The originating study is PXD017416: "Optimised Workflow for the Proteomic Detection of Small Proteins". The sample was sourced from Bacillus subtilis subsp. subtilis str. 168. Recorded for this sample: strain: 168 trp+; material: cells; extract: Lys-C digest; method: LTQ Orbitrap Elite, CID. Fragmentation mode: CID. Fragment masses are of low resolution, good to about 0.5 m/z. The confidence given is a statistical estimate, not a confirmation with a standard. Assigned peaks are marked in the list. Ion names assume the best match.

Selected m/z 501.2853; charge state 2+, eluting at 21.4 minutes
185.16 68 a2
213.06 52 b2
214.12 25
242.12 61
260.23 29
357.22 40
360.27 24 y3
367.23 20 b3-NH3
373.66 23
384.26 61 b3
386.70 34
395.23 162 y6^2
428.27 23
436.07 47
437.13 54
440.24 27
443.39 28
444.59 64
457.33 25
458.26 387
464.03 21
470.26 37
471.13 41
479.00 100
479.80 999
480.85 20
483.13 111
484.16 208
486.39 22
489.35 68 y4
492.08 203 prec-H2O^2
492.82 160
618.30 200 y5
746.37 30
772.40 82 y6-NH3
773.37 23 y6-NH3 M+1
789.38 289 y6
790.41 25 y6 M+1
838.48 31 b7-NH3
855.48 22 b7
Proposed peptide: LVK(+43.01)EENVK
Confidence: probable
Mods: carbamylation on K3; Chemical formula: C43H76N12O15; Calculated mass: 1000.5553 Da; From protein: Glutamine synthetase (glnA, P12425); Species: Bacillus subtilis; Neutral mass: 1000.556 Da